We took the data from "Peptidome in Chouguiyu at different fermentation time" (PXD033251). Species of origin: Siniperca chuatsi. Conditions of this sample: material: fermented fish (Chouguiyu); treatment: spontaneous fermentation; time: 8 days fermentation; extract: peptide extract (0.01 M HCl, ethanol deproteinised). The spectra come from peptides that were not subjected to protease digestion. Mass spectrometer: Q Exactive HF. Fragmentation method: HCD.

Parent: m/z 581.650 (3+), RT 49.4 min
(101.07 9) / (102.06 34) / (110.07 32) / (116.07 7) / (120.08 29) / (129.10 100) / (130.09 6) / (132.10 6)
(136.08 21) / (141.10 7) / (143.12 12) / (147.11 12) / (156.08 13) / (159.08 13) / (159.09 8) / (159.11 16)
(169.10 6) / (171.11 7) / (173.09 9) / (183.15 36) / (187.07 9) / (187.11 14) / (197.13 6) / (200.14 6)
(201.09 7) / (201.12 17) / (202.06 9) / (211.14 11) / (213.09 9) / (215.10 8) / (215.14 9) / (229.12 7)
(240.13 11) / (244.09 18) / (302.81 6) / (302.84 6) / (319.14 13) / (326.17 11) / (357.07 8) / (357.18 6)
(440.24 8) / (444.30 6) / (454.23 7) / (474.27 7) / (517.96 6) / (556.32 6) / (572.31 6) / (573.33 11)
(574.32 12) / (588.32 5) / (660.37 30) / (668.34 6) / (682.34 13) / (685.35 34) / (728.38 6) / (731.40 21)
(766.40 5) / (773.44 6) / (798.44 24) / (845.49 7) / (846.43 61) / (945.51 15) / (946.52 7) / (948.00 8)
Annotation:
132.10: y1
444.30: y4
573.33: y5
660.37: y6
731.40: y7
846.43: y8
945.51: y9
685.35: b6
798.44: b7
728.38: b13 2+
171.11: y2-H2O
211.14: b2-NH3
141.10: b3-H2O 2+
101.07: imm. Q
102.06: imm. E
Candidates:
- KVAEQELVDASERVGL (high, 99%)
Chemical formula: C74H127N21O27
Matched intensity: 32%
Bonds covered: 9 of 15
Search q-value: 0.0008
Residues whose order the peaks leave open: K1-E6, V14-G15